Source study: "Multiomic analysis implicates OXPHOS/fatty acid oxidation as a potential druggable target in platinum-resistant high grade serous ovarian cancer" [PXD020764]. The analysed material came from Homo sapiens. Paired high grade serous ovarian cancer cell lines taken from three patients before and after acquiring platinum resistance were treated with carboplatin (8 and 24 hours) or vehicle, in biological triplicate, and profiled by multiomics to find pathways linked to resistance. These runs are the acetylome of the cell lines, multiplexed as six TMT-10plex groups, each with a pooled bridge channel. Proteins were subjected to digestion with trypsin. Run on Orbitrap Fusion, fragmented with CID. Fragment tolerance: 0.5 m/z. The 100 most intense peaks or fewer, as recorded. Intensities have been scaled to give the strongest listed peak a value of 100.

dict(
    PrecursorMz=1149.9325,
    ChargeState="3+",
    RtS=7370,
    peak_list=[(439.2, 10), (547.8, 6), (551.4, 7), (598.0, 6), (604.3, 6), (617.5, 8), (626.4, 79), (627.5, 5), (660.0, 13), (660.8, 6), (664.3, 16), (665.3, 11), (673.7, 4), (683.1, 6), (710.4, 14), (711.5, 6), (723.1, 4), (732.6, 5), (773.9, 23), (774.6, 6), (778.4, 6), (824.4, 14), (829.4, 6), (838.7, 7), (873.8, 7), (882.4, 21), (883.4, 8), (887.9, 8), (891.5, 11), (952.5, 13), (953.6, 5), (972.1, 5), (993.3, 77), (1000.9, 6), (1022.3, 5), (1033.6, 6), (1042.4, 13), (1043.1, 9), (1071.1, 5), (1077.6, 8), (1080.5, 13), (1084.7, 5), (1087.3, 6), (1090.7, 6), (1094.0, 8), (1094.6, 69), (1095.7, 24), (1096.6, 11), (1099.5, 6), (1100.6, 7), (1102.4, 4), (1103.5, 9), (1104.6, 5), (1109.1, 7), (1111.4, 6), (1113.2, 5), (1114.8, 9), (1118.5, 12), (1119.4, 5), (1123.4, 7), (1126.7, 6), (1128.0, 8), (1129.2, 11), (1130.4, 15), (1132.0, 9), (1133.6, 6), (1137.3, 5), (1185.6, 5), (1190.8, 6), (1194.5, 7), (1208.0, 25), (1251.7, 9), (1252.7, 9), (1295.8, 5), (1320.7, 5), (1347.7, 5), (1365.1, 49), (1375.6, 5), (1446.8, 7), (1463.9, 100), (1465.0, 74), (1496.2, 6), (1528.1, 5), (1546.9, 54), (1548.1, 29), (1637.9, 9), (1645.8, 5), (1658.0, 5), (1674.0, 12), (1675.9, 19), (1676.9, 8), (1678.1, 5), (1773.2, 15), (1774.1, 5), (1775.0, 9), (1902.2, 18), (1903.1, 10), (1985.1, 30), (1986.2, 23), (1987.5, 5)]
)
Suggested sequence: [TMT6plex]-YASIC[Carbamidomethyl]QQNGIVPIVEPEILPDGDHDLK[Acetyl]R (high)
Precursor error: +1.4 ppm | Residues the ladder does not order: Y1-S3, P12-I13, P16-E17, P20-D21, G22-D23, H24-R28
Explained peaks: y(5) (710.4) | y(7) (882.4) | y(9) (1094.6) | y(9)²⁺ (547.8) | y(11) (1320.7) | y(13) (1546.9) | y(13)²⁺ (773.9) | y(14) (1675.9) | y(14)²⁺ (838.7) | y(15) (1775.0) | y(17) (1985.1) | y(17)²⁺ (993.3) | y(18)²⁺ (1042.4) | y(20)²⁺ (1128.0) | b(3) (551.4) | b(4) (664.3) | b(5) (824.4) | b(6) (952.5) | b(7) (1080.5) | b(8) (1194.5) | b(9) (1251.7) | b(9)²⁺ (626.4) | b(11) (1463.9) | b(13) (1674.0) | b(14) (1773.2) | b(15) (1902.2) | y(9)-NH3 (1077.6) | b(10)-NH3 (1347.7) | b(11)-NH3 (1446.8) | y(5)+i (711.5) | y(7)+i (883.4) | b(6)+i (953.6) | y(9)+i (1095.7) | b(11)+i (1465.0) | y(13)+i (1548.1) | y(14)+i (1676.9) | b(14)+i (1774.1) | b(15)+i (1903.1) | y(17)+i (1986.2)